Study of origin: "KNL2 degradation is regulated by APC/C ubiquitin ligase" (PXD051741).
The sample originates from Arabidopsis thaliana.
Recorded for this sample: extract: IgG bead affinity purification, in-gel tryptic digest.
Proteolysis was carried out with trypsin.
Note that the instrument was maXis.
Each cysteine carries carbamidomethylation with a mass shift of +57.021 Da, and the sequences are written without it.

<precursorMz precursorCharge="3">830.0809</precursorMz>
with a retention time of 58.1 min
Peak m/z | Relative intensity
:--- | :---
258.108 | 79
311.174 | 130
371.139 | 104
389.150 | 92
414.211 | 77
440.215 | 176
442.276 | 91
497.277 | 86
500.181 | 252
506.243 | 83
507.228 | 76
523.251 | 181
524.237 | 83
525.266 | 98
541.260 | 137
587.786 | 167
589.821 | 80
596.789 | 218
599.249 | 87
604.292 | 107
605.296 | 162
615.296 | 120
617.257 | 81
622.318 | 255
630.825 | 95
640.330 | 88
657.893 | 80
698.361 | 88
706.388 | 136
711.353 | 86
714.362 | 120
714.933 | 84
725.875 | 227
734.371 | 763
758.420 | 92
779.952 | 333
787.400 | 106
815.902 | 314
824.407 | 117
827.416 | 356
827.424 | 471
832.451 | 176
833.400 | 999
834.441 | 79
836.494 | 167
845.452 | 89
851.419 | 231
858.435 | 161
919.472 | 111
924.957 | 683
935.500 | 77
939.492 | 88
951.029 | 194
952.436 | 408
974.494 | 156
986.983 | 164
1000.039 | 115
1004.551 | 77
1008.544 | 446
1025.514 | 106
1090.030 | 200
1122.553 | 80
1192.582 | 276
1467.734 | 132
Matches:
#1 [Delta:H(2)C(2)]-QGVETVFAYPGGASMEIHQALTR (prob. 0.40)
#2 other (prob. 0.60)
Ion assignments: b(3) 311.17 | b(4) 440.22 | y(4)-H2O 442.28 | b(5)-H2O 523.25 | b(5)-NH3 524.24 | b(5) 541.26 | b(6)-H2O 622.32 | b(6) 640.33 | y(14) 2+ 734.37 | b(7) 787.40 | y(15) 2+ 815.90 | parent-NH3 3+ 824.41 | y(16) 2+ 851.42 | b(8) 858.44 | y(17) 2+ 924.96 | y(18) 2+ 974.49 | y(14) 1467.73